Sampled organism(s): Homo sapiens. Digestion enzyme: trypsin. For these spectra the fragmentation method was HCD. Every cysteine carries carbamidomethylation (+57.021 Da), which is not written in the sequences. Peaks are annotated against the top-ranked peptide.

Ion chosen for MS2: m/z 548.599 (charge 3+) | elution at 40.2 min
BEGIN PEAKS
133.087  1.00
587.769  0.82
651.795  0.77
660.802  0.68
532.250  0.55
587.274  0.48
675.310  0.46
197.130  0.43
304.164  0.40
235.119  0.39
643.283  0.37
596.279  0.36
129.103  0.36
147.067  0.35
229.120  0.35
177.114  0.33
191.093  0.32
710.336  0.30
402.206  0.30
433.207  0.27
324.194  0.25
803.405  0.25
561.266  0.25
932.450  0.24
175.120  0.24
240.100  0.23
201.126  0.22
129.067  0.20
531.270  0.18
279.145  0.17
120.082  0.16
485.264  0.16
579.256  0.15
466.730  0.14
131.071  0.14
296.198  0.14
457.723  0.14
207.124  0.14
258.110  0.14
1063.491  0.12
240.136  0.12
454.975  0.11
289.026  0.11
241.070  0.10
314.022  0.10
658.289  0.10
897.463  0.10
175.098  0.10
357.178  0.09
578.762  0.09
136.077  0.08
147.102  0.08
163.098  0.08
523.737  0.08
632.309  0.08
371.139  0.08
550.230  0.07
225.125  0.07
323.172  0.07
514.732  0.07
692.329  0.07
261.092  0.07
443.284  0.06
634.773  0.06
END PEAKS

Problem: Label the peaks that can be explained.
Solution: 587.769 [y(9)-NH3++] | 651.795 [y(10)-H2O++] | 660.802 [y(10)++] | 532.250 [y(8)++] | 587.274 [y(9)-H2O++] | 675.310 [y(5)+] | 197.130 [a(2)+] | 304.164 [y(2)+] | 596.279 [y(9)++] | 229.120 [internal VE] | 710.336 [y(11)++] | 402.206 [y(6)++] | 433.207 [y(3)+] | 324.194 [b(3)+] | 803.405 [y(6)+] | 561.266 [y(4)+] | 932.450 [y(7)+] | 175.120 [y(1)+] | 240.100 [internal EQ-H2O] | 201.126 [internal VE-CO] | 466.730 [y(7)++] | 296.198 [a(3)+] | 457.723 [y(7)-H2O++] | 258.110 [internal EQ] | 1063.491 [y(8)+] | 658.289 [y(5)-NH3+] | 357.178 [internal VEQ] | 523.737 [y(8)-NH3++] | 225.125 [b(2)+] | 261.092 [internal ME]

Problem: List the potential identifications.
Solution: (pyro)-QIVEQMEKNQEER (prob. 99%)

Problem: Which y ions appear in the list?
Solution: y1, y2, y3, y4, y5, y6, y7, y8, y9, y10 and y11.

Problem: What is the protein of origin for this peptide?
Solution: Cilia- and flagella-associated protein 45 (CFAP45, Q9UL16), residues 260 to 272.

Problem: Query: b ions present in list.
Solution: b2 and b3.

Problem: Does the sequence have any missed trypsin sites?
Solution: 1 missed, following K8.